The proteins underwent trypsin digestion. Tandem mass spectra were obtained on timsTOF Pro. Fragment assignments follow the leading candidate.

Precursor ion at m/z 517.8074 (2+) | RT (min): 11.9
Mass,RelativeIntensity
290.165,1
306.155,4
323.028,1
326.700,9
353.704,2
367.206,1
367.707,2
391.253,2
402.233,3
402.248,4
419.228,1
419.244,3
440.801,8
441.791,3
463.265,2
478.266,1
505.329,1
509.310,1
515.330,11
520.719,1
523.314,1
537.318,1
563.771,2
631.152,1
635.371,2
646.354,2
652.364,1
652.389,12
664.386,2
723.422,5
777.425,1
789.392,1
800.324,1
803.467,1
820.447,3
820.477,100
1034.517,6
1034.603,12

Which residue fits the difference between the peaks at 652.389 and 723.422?
A gap of 71.033 fits alanine (A), residue mass 71.037.

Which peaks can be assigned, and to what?
306.16 [internal PAH], 326.70 [y5²⁺], 353.70 [y6-NH3²⁺], 402.23 [y7-NH3²⁺], 402.25 [y3], 515.33 [y4], 635.37 [y5-NH3], 652.39 [y5], 723.42 [y6], 803.47 [y7-NH3], 820.48 [y7]

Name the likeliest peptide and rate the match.
  TIPAHLINR - 0.99

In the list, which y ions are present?
y3, y4, y5, y6 and y7.

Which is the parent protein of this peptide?
biotin--[biotin carboxyl-carrier protein] ligase (Amuc_0205, B2UMA0), residues 247 to 255.

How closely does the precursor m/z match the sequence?
m/z (calc) = 517.8089; error = -2.9 ppm.